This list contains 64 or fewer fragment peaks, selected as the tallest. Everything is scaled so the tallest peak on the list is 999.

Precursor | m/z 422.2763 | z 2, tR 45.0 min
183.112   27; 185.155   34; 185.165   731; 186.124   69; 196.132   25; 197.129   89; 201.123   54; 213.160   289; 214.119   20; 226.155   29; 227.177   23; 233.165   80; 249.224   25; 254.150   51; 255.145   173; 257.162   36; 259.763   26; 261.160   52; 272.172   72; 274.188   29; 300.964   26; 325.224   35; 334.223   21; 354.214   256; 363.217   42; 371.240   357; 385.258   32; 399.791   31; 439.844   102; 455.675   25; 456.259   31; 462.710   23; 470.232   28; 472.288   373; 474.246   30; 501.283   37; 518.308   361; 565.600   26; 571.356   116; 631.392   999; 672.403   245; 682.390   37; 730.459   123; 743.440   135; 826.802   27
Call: LVLFPVR, probability 0.99
Chemical formula: C42H70N10O8
Calculated mass: 842.5378 Da
Explained intensity: 63%
Cleavages seen: 5 of 6
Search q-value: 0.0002
From protein: UDP-N-acetylglucosamine--N-acetylmuramyl-(pentapeptide) pyrophosphoryl-undecaprenol N-acetylglucosamine transferase (murG, Q8KGD4)
Residues: 54-60
Taxon: Chlorobaculum tepidum
Order taken from the database: V6-R7
Matched peaks: 631.392 y5, 185.165 a2, 518.308 y4, 371.240 y3, 213.160 b2, 354.214 y3-NH3, 730.459 y6, 197.129 PV internal, 233.165 LF-CO internal, 261.160 LF internal, 501.283 y4-NH3, 257.162 y2-NH3, 274.188 y2

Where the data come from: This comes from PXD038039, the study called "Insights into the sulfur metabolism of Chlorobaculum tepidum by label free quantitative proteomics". Organism(s): Chlorobaculum tepidum TLS. The sample: material: extracellular sulfur globules; time: 20 hours post incubation. Proteolytic enzyme: trypsin. Fragmentation: HCD.